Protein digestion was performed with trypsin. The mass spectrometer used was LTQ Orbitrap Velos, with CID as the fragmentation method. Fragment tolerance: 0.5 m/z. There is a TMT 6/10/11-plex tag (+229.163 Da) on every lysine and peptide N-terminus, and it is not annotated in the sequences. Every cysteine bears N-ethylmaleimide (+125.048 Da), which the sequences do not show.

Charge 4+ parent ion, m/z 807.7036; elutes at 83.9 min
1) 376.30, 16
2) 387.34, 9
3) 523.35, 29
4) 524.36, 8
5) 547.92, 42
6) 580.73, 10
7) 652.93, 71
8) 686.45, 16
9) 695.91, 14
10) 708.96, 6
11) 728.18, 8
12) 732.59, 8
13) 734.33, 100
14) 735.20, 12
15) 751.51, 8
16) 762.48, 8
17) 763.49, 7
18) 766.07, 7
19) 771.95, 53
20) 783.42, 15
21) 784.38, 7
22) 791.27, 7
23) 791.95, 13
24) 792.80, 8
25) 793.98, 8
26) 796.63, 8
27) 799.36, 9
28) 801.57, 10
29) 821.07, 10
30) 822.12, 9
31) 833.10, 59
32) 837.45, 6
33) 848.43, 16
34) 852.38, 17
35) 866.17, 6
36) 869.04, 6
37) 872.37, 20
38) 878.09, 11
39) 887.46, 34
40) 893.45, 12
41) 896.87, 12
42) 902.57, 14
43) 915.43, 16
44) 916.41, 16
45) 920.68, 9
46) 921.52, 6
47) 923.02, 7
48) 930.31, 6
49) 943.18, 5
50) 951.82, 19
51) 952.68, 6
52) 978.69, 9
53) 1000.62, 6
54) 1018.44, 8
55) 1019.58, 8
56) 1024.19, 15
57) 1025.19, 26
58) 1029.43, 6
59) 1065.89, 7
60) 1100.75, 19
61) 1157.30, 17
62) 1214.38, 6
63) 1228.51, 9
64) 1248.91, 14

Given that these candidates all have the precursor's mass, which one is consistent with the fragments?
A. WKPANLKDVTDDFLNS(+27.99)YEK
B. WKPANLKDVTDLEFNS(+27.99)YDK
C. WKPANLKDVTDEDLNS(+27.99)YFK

It's C: WKPANLKDVTDEDLNS(+27.99)YFK. Matched b and y ions by option: 15 for A, 13 for B and 25 for C.

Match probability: 90%
Labelled peaks:
376.30	y1
387.34	b2^2
523.35	y2
524.36	y2 isotope
652.93	b11^3
686.45	y3
695.91	b12^3
734.33	b13^3
771.95	b14^3
783.42	y4-H2O
801.57	y4
821.07	b8^2
848.43	b16^3
852.38	y12^2 or b3-H2O
915.43	y5
951.82	b18^3
978.69	b11^2
1100.75	b13^2
1157.30	b14^2
1214.38	b15^2
1228.51	y17^2